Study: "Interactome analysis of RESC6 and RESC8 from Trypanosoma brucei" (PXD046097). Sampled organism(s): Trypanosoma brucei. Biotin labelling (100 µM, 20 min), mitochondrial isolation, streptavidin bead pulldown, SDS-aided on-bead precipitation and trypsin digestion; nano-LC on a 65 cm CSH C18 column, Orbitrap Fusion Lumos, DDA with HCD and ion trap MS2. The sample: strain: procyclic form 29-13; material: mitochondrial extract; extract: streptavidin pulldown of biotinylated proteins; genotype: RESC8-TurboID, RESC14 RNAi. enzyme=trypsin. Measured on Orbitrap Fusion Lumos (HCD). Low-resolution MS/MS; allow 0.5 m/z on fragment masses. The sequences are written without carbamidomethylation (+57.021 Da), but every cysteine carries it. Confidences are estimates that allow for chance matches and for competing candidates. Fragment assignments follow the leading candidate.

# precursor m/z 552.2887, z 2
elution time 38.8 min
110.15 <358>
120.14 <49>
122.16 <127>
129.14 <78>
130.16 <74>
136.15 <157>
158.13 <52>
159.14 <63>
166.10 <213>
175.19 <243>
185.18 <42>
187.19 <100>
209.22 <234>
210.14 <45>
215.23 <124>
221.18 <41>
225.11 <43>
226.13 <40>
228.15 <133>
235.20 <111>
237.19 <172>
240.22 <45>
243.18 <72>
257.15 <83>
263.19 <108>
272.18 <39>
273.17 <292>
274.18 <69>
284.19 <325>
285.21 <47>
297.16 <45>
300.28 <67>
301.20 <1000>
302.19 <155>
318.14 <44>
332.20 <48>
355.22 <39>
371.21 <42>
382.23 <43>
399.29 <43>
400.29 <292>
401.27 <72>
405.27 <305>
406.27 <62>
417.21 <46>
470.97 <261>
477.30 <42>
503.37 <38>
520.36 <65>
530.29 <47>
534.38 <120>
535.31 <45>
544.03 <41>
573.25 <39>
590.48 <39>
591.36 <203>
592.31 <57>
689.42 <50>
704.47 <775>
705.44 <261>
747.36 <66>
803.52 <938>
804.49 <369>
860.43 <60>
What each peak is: H immonium at 110.15, y1-NH3 at 158.13, y1 at 175.19, y2-NH3 or b4^2 at 257.15, a2 at 273.17, b2 at 301.20, b3-H2O at 382.23, b3 at 400.29, b3 iso1 at 401.27, y3 at 405.27, y3 iso1 at 406.27, y8^2 at 470.97, y4-NH3 at 503.37, y4 at 520.36, y5-H2O at 573.25, y5 at 591.36, y5 iso1 at 592.31, y6 at 704.47, y6 iso1 at 705.44, y7 at 803.52, y7 iso1 at 804.49
Potential peptides:
1) YHVLADMVR | 99%
Backbone bonds with an ion: 7 of 8
Source protein: Glycerol-3-phosphate dehydrogenase (Tb11.02.5280, Q384S7)
Species: Trypanosoma brucei